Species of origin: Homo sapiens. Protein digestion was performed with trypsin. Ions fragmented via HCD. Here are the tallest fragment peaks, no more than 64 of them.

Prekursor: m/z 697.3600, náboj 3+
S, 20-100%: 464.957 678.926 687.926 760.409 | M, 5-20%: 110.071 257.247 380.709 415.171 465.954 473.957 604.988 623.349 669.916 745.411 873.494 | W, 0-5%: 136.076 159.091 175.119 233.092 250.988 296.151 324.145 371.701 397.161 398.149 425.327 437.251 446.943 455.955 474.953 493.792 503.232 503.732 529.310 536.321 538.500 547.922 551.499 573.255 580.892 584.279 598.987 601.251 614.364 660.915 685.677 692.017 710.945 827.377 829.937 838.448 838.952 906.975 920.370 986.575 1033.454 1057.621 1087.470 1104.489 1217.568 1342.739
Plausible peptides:
1) YNHWFDGLALLHSFTIR, very strong
Modifications: none | Chemical formula: C100H140N26O24 | Calculated monoisotopic mass: 2089.0534 Da | Mass error: +2.3 ppm | Share of listed intensity explained: 36% | From protein: Beta,beta-carotene 15,15'-dioxygenase (BCO1, Q9HAY6) | Protein positions: 47-63 | Precursor neutral mass: 2089.058 Da
Identified fragments: 110.07: imm H, 136.08: imm Y, 159.09: imm W, 175.12: y1, 371.70: y6-H2O 2+, 380.71: y6 2+, 397.16: b3-H2O, 398.15: b3-NH3, 415.17: b3, 437.25: y7 2+, 493.79: y8 2+, 529.31: y9 2+, 536.32: y4, 573.26: a4, 601.25: b4, 604.99: y15 3+, 614.36: y11 2+, 623.35: y5, 745.41: y13 2+, 760.41: y6, 829.94: y14-NH3 2+, 838.45: y14 2+, 838.95: y14 2+ isotope, 873.49: y7, 906.98: y15 2+, 920.37: b7, 986.58: y8, 1033.45: b8, 1057.62: y9, 1087.47: b9-NH3, 1104.49: b9, 1217.57: b10, 1342.74: y12